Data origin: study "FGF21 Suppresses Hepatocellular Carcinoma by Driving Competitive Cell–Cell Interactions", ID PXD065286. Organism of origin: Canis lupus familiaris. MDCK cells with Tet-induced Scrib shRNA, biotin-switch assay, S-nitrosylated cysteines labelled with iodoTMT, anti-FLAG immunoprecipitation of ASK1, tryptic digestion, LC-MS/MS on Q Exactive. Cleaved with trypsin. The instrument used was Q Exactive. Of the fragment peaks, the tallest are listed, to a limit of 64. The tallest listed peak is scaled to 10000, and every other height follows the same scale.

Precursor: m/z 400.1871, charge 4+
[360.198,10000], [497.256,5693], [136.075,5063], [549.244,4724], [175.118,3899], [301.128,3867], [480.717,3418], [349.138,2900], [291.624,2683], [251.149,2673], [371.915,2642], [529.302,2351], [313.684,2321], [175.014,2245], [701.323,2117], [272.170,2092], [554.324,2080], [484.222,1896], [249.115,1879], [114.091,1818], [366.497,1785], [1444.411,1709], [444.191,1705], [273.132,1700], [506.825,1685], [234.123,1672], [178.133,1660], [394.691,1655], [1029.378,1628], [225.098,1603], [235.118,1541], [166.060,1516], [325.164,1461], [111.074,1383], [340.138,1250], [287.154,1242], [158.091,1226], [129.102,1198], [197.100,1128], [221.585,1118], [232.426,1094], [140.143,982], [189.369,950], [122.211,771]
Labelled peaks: y1 at 175.118, y3 at 360.198, y4 at 497.256, y6++ at 394.691, y8++ at 480.717, y9++ at 549.244, y9+++ at 366.497, y12++++ at 371.915, b2 at 251.149, y1-NH3 at 158.091, int SH-CO at 197.100, int SH at 225.098, int HY-CO at 273.132, int HY at 301.128, imm Y at 136.075
Best hit: IHYSHGDYQHGQR
How sure: 99%
Runners-up: -
Modifications: none | Cleavages seen: 8 of 12 | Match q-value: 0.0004 | Observed mass: 1596.719 Da